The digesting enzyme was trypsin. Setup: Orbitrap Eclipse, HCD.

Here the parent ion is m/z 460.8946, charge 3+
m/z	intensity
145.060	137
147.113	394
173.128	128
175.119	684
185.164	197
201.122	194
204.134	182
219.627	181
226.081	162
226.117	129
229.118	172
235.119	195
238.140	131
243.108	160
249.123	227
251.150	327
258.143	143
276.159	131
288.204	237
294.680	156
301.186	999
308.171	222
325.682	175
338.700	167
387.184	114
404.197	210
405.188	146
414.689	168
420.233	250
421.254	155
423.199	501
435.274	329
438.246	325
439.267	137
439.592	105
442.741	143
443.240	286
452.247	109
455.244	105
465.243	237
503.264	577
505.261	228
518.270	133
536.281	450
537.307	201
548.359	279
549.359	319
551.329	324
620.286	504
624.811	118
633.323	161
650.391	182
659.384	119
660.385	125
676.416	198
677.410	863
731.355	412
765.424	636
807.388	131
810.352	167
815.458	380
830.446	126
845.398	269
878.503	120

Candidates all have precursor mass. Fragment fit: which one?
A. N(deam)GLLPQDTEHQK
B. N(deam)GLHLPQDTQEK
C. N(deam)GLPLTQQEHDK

Choice B (N(deam)GLHLPQDTQEK). Matched b and y ions by option: 2 for A, 7 for B and 2 for C.

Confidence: high
Explained peaks: 147.113 is y1, 276.159 is y2, 505.261 is y4, 620.286 is y5, 845.398 is y7, 423.199 is b4, 536.281 is b5, 387.184 is y3-NH3, 414.689 is y7-NH3^2, 624.811 is y11-NH3^2, 405.188 is b4-H2O, 518.270 is b5-H2O, 145.060 is a2, 258.143 is a3, 308.171 is GLH internal, 421.254 is GLHL internal